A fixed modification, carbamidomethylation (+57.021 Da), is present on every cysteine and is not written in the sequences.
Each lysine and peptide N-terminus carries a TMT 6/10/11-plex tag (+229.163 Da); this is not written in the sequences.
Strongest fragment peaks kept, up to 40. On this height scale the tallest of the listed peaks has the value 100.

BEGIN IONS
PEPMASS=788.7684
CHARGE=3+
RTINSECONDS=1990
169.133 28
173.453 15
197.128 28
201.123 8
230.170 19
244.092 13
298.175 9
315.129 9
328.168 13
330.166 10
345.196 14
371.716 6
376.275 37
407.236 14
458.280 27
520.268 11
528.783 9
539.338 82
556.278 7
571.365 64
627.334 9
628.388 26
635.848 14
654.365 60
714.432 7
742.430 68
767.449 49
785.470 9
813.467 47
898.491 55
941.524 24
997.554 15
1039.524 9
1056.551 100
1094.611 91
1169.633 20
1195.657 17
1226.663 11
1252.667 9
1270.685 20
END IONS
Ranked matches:
1) DLIGNAQDITPVMLDYK, probability 99%
Monoisotopic mass: 2363.2812 Da
Mass error: +0.9 ppm
Backbone bonds with an ion: 16 of 16
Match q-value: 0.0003
Order not fixed by the main ion series: none
Interpreted peaks: 169.133 -> int PV-CO; 197.128 -> int PV; 230.170 -> tag ion; 244.092 -> int QD; 298.175 -> int TPV; 315.129 -> int AQD; 328.168 -> int PVM; 330.166 -> int DIT; 345.196 -> b1; 376.275 -> y1; 458.280 -> b2; 539.338 -> y2; 556.278 -> int PVMLD; 571.365 -> b3; 628.388 -> b4; 654.365 -> y3; 714.432 -> a5; 742.430 -> b5; 767.449 -> y4; 785.470 -> a6; 813.467 -> b6; 898.491 -> y5; 941.524 -> b7; 997.554 -> y6; 1039.524 -> b8-NH3; 1056.551 -> b8; 1094.611 -> y7; 1169.633 -> b9; 1195.657 -> y8; 1252.667 -> b10-H2O; 1270.685 -> b10

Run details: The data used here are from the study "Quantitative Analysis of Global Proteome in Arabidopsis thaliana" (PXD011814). Sample organism: Arabidopsis thaliana. Conditions of this sample: material: seedling. The sample was digested using trypsin. MS instrument: Q Exactive | fragmentation: HCD.